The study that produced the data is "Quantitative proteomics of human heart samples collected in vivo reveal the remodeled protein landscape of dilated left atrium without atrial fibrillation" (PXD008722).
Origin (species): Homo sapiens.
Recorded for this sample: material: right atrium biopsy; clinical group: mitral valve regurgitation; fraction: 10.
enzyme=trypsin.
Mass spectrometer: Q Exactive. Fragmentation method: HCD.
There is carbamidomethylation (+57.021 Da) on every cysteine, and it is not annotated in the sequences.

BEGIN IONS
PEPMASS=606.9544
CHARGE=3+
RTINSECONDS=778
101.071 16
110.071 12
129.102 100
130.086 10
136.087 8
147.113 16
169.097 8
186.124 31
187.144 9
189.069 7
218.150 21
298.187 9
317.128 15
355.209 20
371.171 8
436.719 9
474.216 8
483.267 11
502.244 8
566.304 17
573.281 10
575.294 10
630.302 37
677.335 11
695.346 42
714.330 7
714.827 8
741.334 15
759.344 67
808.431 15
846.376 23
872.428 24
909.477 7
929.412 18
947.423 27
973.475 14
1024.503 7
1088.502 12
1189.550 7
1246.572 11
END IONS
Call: GKGMQAGTDTLEM[Oxidation]QHAK
ID confidence: very high, 99%
Other candidates: none found
Calculated monoisotopic mass: 1817.8400 Da; Precursor mass error: +0.7 ppm; Explained intensity: 92%; Taxon: Homo sapiens; Neutral mass: 1817.841 Da
Fragment assignments: 129.102 y1-H2O+; 759.344 y6+; 695.346 y6-CH4SO+; 630.302 b7+; 186.124 b2+; 947.423 b10+; 872.428 y7+; 846.376 b9+; 218.150 y2+; 355.209 y3+; 929.412 b10-H2O+; 566.304 y5-CH4SO+; 147.113 y1+; 101.071 immonium Q; 317.128 int(GMQ); 808.431 y7-CH4SO+; 741.334 y6-H2O+; 973.475 y8+; 1088.502 y9+; 110.071 immonium H; 1246.572 y11+; 483.267 y4+; 573.281 b6+; 130.086 y1-NH3+; 436.719 y7++; 502.244 b5+; 714.827 y13-NH3++; 474.216 b10++; 169.097 b2-NH3+; 371.171 y6-H2O++; 909.477 y8-CH4SO+; 1189.550 b12+; 1024.503 y9-CH4SO+; 189.069 int(GM)